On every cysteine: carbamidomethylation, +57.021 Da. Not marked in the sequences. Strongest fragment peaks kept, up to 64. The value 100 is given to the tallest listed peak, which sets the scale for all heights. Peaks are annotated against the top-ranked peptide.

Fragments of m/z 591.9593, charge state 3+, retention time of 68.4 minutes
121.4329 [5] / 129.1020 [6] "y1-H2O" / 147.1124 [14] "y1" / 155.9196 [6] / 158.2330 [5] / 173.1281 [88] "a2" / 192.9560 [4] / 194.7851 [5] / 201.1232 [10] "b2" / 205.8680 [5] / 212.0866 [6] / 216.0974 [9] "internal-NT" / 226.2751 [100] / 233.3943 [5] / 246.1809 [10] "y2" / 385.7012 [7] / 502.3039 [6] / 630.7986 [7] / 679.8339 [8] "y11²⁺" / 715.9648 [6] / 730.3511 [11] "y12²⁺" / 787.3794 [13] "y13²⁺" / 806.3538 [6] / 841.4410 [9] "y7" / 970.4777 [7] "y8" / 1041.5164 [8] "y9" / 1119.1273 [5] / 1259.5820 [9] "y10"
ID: SLNTVW(+31.99)AEHLSEEVK 90%
Formula: C77H120N20O28; Monoisotopic mass: 1772.8581 Da; Neutral mass: 1772.856 Da; Residues the ladder does not order: S1-L2, H9-E13

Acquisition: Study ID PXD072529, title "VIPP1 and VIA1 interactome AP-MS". The study covers Synechocystis sp. PCC 6803 and Chlamydomonas reinhardtii. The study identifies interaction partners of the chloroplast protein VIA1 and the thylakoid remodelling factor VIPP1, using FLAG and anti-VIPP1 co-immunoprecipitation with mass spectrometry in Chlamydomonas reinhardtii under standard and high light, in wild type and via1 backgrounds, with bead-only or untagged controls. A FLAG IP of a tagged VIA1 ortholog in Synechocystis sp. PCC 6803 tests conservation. Conditions of this sample: extract: co-immunoprecipitation eluate, in-gel trypsin digest. Digest: trypsin. Acquired with HCD fragmentation.